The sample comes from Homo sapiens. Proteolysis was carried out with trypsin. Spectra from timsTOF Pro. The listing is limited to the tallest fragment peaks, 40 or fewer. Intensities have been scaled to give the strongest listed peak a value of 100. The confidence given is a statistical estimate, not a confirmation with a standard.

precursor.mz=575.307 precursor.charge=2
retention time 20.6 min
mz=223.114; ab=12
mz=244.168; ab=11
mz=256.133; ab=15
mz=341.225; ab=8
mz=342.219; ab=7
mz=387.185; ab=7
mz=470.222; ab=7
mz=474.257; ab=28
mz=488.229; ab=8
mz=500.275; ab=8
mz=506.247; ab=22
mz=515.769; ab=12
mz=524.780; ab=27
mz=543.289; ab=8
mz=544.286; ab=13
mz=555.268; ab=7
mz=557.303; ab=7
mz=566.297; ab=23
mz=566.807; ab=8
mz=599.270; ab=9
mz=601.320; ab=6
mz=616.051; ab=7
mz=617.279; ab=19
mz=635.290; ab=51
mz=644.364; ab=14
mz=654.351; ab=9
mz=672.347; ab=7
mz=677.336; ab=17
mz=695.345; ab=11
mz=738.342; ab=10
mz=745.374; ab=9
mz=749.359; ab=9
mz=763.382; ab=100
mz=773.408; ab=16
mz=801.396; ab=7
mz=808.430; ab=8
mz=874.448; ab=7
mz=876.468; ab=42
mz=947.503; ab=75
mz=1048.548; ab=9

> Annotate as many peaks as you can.
506.247,y(4)
635.290,y(5)
763.382,y(6)
876.468,y(7)
947.503,y(8)
474.257,y(8)++
1048.548,y(9)
524.780,y(9)++
644.364,b(6)
773.408,b(7)
874.448,b(8)
488.229,y(4)-H2O
617.279,y(5)-H2O
745.374,y(6)-H2O
515.769,y(9)-H2O++
256.133,b(3)-H2O
566.297,precursor-H2O++
387.185,internal KEE
500.275,internal IKEE

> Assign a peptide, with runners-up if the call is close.
1. TTAIKEETEK	99%

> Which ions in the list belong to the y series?
y4, y5, y6, y7, y8 and y9.

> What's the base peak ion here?
The annotation at m/z 763.382 is y(6), which stands for the last 6 residues (KEETEK), charge 1+.

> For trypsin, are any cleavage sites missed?
After K5; 1 in total.

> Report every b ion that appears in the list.
b6, b7 and b8.